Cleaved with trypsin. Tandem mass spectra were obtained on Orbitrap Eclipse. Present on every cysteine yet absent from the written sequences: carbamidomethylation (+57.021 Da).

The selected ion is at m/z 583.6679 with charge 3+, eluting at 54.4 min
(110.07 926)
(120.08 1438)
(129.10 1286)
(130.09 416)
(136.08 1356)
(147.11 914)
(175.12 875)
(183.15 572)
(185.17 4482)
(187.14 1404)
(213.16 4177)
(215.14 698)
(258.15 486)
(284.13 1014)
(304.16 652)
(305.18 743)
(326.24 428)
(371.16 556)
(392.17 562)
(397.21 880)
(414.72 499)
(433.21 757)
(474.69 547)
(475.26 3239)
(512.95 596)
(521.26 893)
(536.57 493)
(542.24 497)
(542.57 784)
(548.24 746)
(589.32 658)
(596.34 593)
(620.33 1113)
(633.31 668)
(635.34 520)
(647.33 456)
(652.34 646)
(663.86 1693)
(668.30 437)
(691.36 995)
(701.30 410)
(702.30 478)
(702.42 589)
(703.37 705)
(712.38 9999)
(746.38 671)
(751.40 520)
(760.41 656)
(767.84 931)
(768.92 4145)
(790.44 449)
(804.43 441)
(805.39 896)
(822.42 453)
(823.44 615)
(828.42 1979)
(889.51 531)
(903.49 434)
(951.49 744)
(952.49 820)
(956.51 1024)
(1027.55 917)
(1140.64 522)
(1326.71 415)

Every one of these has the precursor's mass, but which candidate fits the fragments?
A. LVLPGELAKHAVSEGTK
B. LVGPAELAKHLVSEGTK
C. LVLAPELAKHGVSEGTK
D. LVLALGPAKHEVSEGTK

A (LVLPGELAKHAVSEGTK). Matched ions (b and y): 17 for A, 6 for B, 8 for C and 8 for D.

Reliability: 0.99
Fragment annotation: y14(2+) at 712.38, a2 at 185.17, b2 at 213.16, y15(2+) at 768.92, y14(3+) at 475.26, y8 at 828.42, y13(2+) at 663.86, y1-H2O at 129.10, y6 at 620.33, y9 at 956.51, internal-PGE at 284.13, y7 at 691.36, immonium H at 110.07, y10 at 1027.55, y1 at 147.11, y5 at 521.26, internal-LPGE at 397.21, y3 at 305.18, y14-H2O(2+) at 703.37, y15-NH3(2+) at 760.41, y15(3+) at 512.95, internal-PGELAK at 596.34, y11 at 1140.64, y12(2+) at 635.34, y8(2+) at 414.72, internal-AVS at 258.15, b3 at 326.24, y1-NH3 at 130.09, y13 at 1326.71